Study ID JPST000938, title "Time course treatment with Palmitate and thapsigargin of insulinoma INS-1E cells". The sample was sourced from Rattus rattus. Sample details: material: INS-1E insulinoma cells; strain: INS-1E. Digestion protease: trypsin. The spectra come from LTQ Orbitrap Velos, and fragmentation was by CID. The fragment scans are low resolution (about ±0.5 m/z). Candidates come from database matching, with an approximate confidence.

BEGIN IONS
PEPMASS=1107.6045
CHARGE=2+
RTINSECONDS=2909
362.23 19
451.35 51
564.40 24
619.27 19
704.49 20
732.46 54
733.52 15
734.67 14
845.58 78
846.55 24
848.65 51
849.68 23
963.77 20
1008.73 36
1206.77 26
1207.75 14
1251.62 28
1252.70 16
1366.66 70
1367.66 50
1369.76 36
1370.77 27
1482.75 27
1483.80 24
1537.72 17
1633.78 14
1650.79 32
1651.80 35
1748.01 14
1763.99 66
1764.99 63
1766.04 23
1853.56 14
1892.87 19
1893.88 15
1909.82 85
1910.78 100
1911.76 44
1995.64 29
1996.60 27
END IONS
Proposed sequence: [iTRAQ8plex]-GPC[Carbamidomethyl]IIYNEDNGIIK[iTRAQ8plex] (prob. 99%)
Mods: an iTRAQ 8-plex tag on the N-terminus, carbamidomethylation on C3 and an iTRAQ 8-plex tag on K14; Molecular formula: C84[13C]14H160N24[15N]2O29S; Monoisotopic mass: 2213.1976 Da; Precursor error: -1.4 ppm; Cleavages seen: 10 of 13; Measured neutral mass: 2213.194 Da
Assigned peaks: 845.58 = b5, 1366.66 = b9, 1763.99 = b13, 1764.99 = b13 M+1, 732.46 = b4, 451.35 = y1, 848.65 = y5, 1367.66 = b9 M+1, 1369.76 = y9, 1008.73 = b6, 1651.80 = b12 M+1, 1650.79 = b12, 1251.62 = b8, 1370.77 = y9 M+1, 1482.75 = y10, 1206.77 = y8, 1483.80 = y10 M+1, 564.40 = y2, 846.55 = b5 M+1, 849.68 = y5 M+1, 704.49 = a4, 963.77 = y6, 362.23 = b1, 619.27 = b3, 1537.72 = b11, 1252.70 = b8 M+1, 733.52 = b4 M+1, 1633.78 = b12-NH3, 1207.75 = y8 M+1